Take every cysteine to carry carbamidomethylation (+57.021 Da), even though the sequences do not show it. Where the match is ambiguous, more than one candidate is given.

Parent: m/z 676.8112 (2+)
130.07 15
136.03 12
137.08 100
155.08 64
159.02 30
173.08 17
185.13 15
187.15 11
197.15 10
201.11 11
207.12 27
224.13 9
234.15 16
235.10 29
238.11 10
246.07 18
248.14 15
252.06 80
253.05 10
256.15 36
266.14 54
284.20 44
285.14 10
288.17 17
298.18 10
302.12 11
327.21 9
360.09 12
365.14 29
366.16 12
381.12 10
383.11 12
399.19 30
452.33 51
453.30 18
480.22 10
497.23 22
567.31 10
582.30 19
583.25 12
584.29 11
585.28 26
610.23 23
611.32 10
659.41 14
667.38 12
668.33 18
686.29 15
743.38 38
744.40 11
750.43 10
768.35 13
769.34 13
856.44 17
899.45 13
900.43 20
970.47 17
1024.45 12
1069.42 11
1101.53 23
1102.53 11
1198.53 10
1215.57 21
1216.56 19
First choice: HNMNIGTWDEK[+8.0142]
Confidence in the match: firm
Modifications: a heavy SILAC label on K11 | Monoisotopic mass: 1351.6070 Da | Precursor error: +0.6 ppm | Share of listed intensity explained: 64% | Bond coverage: 10 of 10 | Organism: Homo sapiens | Measured neutral mass: 1351.608 Da
Fragment assignments: y1-H2O at 137.08; y1 at 155.08; immonium W at 159.02; a2 at 224.13; b2-H2O at 234.15; b2-NH3 at 235.10; b2 at 252.06; y2-H2O at 266.14; y2 at 284.20; b3-H2O at 365.14; b3 at 383.11; y3 at 399.19; b4-NH3 at 480.22; b4 at 497.23; y4-H2O at 567.31; a5 at 582.30; y4 at 585.28; b5 at 610.23; b5 isotope at 611.32; b6 at 667.38; y5 at 686.29; y6 at 743.38; y6 isotope at 744.40; b7-H2O at 750.43; b7 at 768.35; y7 at 856.44; y8 at 970.47; b9 at 1069.42; y9 at 1101.53; y9 isotope at 1102.53; b10 at 1198.53; y10 at 1215.57; y10 isotope at 1216.56

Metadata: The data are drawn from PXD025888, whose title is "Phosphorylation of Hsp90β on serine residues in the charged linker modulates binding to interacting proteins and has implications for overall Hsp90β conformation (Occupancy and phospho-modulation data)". The sample was taken from Homo sapiens. Spectra from Orbitrap Fusion. Fragment masses are of low resolution, good to about 0.5 m/z.